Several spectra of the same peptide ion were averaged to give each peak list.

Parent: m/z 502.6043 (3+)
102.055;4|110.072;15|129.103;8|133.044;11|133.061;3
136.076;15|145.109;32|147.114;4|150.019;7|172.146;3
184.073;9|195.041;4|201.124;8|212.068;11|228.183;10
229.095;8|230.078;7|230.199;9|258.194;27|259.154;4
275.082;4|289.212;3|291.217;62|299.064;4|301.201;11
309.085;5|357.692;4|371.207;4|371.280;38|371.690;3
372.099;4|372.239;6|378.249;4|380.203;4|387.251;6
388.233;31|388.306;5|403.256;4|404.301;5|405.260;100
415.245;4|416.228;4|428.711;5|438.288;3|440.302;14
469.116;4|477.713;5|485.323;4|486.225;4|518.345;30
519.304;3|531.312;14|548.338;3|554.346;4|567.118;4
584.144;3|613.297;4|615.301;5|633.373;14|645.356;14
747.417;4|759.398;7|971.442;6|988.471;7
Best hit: [iTRAQ4plex]-IIC[Carbamidomethyl]NNNDINK[iTRAQ4plex]
Chance of being right: 0.99
Mods: an iTRAQ 4-plex tag on the N-terminus, carbamidomethylation on C3 and an iTRAQ 4-plex tag on K10 | Chemical formula: C57[13C]6H108N18[15N]2O20S | Share of listed intensity explained: 64% | Stretches of unproven order: none
Ions assigned: Imm-C(cam) = 133.044; intact tag = 145.109; int NN = 229.095; int ND = 230.078; a1 = 230.199; b1 = 258.194; int C[Carbamidomethyl]N = 275.082; y1 = 291.217; b2 = 371.280; y2-H2O = 387.251; y2-NH3 = 388.233; y2 = 405.260; y3 = 518.345; b3 = 531.312; y4 = 633.373; b4 = 645.356; y5 = 747.417; b5 = 759.398; b7-NH3 = 971.442; b7 = 988.471

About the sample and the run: Biological source: Plasmodium falciparum. Tandem mass spectra were obtained by HCD.